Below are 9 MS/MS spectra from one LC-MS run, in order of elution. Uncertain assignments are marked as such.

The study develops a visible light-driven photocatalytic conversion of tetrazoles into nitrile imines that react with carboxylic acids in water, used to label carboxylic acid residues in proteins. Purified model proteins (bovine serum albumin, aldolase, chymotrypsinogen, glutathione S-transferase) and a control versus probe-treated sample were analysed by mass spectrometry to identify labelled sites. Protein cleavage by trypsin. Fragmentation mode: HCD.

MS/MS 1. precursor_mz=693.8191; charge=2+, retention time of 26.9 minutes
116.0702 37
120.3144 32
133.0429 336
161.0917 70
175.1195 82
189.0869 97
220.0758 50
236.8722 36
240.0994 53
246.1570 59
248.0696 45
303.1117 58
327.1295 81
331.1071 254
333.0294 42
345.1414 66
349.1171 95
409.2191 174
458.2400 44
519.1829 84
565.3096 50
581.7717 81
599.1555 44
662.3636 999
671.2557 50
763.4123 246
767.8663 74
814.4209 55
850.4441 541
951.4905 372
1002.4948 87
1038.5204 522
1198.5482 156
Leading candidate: STC[+57.0215]STSTPGVYAR - almost certain, 99%
Precursor error: -0.6 ppm
Measured neutral mass: 1385.624 Da
Ions assigned: imm. C(cam) (133.0429), a2 (161.0917), y1 (175.1195), b2 (189.0869), int(C[+57.0215]S-CO) (220.0758), y2 (246.1570), int(C[+57.0215]S) (248.0696), b3-H2O (331.1071), b3 (349.1171), y3 (409.2191), b5-H2O (519.1829), y5 (565.3096), y6 (662.3636), y7 (763.4123), y8 (850.4441), y9 (951.4905), y10 (1038.5204), y11 (1198.5482)

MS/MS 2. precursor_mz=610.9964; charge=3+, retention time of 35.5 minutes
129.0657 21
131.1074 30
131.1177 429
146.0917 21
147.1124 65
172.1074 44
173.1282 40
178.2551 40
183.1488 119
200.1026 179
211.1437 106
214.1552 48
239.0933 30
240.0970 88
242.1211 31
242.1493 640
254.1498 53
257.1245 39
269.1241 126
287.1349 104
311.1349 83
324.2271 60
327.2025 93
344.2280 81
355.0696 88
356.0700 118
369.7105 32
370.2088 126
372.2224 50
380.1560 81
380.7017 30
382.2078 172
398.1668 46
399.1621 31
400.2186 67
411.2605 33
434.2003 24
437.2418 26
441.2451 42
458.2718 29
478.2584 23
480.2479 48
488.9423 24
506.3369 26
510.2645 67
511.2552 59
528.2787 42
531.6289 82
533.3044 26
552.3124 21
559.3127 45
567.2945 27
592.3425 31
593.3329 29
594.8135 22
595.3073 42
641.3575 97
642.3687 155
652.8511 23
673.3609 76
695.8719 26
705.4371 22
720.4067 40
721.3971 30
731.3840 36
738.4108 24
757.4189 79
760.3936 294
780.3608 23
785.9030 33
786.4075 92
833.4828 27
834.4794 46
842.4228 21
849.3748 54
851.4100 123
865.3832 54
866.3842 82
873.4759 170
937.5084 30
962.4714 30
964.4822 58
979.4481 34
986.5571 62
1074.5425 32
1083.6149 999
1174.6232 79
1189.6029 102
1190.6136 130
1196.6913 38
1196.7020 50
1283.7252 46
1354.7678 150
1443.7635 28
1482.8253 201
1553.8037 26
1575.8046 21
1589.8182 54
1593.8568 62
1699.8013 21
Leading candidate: no reliable match
Measured neutral mass: 1829.967 Da

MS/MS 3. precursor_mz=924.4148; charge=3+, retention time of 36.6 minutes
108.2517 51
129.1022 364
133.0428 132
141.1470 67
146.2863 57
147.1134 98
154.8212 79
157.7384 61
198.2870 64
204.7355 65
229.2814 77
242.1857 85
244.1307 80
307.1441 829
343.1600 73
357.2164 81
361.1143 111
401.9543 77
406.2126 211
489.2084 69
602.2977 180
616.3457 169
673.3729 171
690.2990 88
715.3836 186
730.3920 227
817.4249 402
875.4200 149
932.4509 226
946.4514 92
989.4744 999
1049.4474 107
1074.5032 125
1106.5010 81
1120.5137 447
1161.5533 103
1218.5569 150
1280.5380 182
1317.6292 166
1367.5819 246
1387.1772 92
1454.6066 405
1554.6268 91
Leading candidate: no confident match
Measured neutral mass: 2770.223 Da

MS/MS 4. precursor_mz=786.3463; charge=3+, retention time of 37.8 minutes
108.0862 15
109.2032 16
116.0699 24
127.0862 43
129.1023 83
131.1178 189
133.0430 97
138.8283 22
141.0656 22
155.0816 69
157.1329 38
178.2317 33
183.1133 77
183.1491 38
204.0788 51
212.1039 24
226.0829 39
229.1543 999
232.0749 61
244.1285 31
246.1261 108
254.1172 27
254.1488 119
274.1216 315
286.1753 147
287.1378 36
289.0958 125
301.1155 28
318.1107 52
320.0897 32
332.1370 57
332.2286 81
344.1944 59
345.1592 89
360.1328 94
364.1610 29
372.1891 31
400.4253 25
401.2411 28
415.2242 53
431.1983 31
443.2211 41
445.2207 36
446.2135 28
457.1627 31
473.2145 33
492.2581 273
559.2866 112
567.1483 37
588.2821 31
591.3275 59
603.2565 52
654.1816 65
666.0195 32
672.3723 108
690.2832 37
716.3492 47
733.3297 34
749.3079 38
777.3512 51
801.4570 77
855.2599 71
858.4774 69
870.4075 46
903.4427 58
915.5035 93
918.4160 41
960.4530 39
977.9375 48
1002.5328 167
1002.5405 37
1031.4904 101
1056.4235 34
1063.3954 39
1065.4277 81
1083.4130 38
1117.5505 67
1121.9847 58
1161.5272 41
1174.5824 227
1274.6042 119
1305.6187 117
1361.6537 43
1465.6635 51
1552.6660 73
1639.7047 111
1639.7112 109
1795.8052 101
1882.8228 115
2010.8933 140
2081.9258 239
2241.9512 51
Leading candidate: IKDAMIC[+57.0215]AGASGVSSC[+57.0215]M[+15.9949]GDSGGPL - highly likely, 90%
Precursor error: +0.1 ppm
Measured neutral mass: 2356.017 Da
Ions assigned: imm. C(cam) (133.0430), int(GGP) (212.1039), y2 (229.1543), int(SGV) (244.1285), y3 (286.1753), int(C[+57.0215]AG) (289.0958), int(DAM) (318.1107), int(M[+15.9949]GD) (320.0897), int(IC[+57.0215]A) (345.1592), int(C[+57.0215]AGA) (360.1328), b8-H2O²⁺ (443.2211), b5 (559.2866), b12²⁺ (588.2821), b6 (672.3723), y8 (749.3079), b8 (903.4427), b9 (960.4530), b10 (1031.4904), b22-NH3²⁺ (1056.4235), y11 (1083.4130), b13 (1274.6042), b14 (1361.6537)

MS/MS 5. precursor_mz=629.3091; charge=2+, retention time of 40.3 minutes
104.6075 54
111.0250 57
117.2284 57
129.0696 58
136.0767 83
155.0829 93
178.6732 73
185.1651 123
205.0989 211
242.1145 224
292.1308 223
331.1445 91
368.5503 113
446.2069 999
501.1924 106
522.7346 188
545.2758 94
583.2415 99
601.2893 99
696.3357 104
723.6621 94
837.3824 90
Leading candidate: IVNGEEAVPGSW - more likely than not, 80%
Measured neutral mass: 1256.604 Da
Ions assigned: int(PG) (155.0829), a2 (185.1651), y1 (205.0989), int(PGS) (242.1145), y2 (292.1308), y3-H2O (331.1445), y4 (446.2069), y5 (545.2758)

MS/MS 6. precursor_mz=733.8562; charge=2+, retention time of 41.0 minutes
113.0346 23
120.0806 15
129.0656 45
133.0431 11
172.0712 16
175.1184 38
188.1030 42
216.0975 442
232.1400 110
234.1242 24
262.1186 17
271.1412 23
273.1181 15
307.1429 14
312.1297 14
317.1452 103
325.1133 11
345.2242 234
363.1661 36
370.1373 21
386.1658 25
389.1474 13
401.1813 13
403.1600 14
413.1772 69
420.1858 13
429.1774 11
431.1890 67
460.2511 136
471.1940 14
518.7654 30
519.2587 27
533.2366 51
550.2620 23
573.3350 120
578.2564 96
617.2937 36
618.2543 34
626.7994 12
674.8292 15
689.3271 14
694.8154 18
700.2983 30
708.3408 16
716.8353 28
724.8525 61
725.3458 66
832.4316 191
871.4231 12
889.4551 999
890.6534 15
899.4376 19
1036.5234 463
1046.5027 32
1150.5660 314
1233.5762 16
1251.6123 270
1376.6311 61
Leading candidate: TNTNFGVC[+57.0215]LDLGR - almost certain, 99%
Precursor error: -0.4 ppm
Protein match: Colipase (CLPS, A0JNQ7)
Measured neutral mass: 1465.698 Da
Ions assigned: imm. F (120.0806), imm. C(cam) (133.0431), y1 (175.1184), a2 (188.1030), b2 (216.0975), y2 (232.1400), int(NF-CO) (234.1242), int(NF) (262.1186), b3 (317.1452), y3 (345.2242), int(TNF) (363.1661), int(C[+57.0215]LD) (389.1474), b4-H2O (413.1772), int(TNFG) (420.1858), b4 (431.1890), y4 (460.2511), y9²⁺ (518.7654), a5 (550.2620), y5 (573.3350), b5 (578.2564), b6-NH3 (618.2543), prec-H2O²⁺ (724.8525), prec-NH3²⁺ (725.3458), y7 (832.4316), y8 (889.4551), y9 (1036.5234), y10 (1150.5660), y11 (1251.6123)

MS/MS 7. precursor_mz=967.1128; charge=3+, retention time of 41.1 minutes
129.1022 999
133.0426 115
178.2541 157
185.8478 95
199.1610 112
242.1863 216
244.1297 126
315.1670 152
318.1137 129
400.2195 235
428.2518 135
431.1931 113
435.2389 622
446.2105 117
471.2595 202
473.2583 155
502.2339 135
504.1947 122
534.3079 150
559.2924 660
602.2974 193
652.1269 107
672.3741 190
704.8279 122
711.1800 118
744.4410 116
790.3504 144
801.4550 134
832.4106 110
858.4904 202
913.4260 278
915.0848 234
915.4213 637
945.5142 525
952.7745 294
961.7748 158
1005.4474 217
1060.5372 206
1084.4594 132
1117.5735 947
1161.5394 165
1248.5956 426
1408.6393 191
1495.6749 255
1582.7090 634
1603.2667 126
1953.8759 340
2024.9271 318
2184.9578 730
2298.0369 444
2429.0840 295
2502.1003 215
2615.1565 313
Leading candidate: IK[+43.0058]DAMIC[+57.0215]AGASGVSSC[+57.0215]MGDSGGPLVC[+57.0215]KK - about even, 40%; else [+43.0058]-IKDAMIC[+57.0215]AGASGVSSC[+57.0215]MGDSGGPLVC[+57.0215]KK - less likely, 20%
Localization is not certain.
Measured neutral mass: 2898.317 Da
Ions assigned, taking the likeliest candidate: y1-H2O (129.1022), imm. C(cam) (133.0426), int(SGV) (244.1297), int(ASGV) (315.1670), int(DAM) (318.1137), b3 (400.2195), int(DAMI) (431.1931), y3 (435.2389), b4 (471.2595), y9²⁺ (473.2583), b9²⁺ (502.2339), y4 (534.3079), y11²⁺ (559.2924), b5 (602.2974), y13²⁺ (704.8279), y6 (744.4410), y7 (801.4550), y8 (858.4904), y18²⁺ (913.4260), y9 (945.5142), y10 (1060.5372), y22-NH3²⁺ (1084.4594), y11 (1117.5735), b11 (1161.5394), y12 (1248.5956), y13 (1408.6393), y14 (1495.6749), y15 (1582.7090), y20 (1953.8759), y21 (2024.9271), y22 (2184.9578), y23 (2298.0369), y24 (2429.0840), y26 (2615.1565)

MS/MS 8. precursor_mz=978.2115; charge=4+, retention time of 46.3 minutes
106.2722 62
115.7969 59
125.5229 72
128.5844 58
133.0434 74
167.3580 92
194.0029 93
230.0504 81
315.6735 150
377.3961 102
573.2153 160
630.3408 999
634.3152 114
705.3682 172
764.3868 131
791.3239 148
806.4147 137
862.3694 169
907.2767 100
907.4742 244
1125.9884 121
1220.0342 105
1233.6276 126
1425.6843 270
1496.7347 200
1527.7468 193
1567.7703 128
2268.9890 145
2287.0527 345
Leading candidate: LSTAASFSQTVSAVC[+57.0215]LPSASDDFAAGTTC[+57.0215]VTTGW[+15.9949]GLTR - less likely, 35%
Measured neutral mass: 3908.817 Da
Ions assigned: imm. C(cam) (133.0434), y5-H2O²⁺ (315.6735), y5-H2O (630.3408), y11²⁺ (634.3152), y6 (705.3682), y7 (806.4147), y8 (907.4742), b13-H2O (1233.6276), y13 (1425.6843), y14 (1496.7347), y15 (1567.7703), y22 (2287.0527)

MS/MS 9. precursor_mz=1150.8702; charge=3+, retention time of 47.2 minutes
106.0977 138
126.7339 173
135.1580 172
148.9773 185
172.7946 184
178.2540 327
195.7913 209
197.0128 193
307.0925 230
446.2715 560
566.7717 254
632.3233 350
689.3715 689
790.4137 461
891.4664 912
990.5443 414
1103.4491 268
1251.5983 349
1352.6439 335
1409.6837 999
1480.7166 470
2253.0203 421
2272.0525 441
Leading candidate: SFSQTVSAVC[+57.0215]LPSASDDFAAGTTC[+57.0215]VTTGWGLTR - highly likely, 90%
Precursor error: +0.6 ppm
Measured neutral mass: 3449.589 Da
Ions assigned: y4 (446.2715), y6 (689.3715), y7 (790.4137), y8 (891.4664), y9 (990.5443), y11 (1251.5983), y12 (1352.6439), y13 (1409.6837), y14 (1480.7166), y22-H2O (2253.0203)